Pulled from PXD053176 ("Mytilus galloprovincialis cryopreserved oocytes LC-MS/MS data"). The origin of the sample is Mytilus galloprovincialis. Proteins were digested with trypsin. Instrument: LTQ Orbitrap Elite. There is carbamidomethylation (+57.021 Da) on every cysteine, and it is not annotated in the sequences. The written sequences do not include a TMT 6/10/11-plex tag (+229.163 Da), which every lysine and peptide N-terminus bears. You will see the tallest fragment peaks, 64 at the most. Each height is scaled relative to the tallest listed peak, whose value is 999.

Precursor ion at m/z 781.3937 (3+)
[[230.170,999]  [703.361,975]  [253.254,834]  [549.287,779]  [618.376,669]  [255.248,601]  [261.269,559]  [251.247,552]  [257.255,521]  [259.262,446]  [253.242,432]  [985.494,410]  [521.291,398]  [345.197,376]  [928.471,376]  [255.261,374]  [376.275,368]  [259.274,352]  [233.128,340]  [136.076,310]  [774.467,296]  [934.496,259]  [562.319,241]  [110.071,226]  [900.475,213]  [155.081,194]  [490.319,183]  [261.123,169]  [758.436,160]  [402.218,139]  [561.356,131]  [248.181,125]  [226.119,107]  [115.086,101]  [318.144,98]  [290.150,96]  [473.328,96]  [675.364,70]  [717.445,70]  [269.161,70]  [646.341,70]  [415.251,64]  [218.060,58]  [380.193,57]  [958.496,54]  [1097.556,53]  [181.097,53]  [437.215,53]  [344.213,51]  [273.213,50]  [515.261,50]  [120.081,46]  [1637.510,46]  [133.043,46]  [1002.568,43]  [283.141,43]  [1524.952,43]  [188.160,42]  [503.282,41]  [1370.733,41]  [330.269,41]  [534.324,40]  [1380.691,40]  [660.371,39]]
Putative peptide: N(+0.98)GFPGPQGPYYCGVGANK
Confidence in the match: 98%
Competing matches: none found
Calculated mass: 2341.1567 Da | Error: +1.1 ppm | Bonds covered: 15 of 17 | Source protein: Glutamine synthetase (MGAL_10B038405, A0A8B6F225) | Location: 177-194 | Stretches of unproven order: P6-Q7, P9-Y10
Interpreted peaks:
376.275: y(1)
490.319: y(2)
561.356: y(3)
618.376: y(4)
717.445: y(5)
774.467: y(6)
934.496: y(7)
1097.556: y(8)
345.197: b(1)
402.218: b(2)
549.287: b(3)
646.341: b(4)
703.361: b(5)
928.471: b(7)
985.494: b(8)
521.291: a(3)
675.364: a(5)
900.475: a(7)
283.141: int. GPQ
318.144: int. GPY
380.193: int. PGPQ
437.215: int. PGPQG
120.081: F immonium
133.043: C(cam) immonium
136.076: Y immonium
230.170: tag ion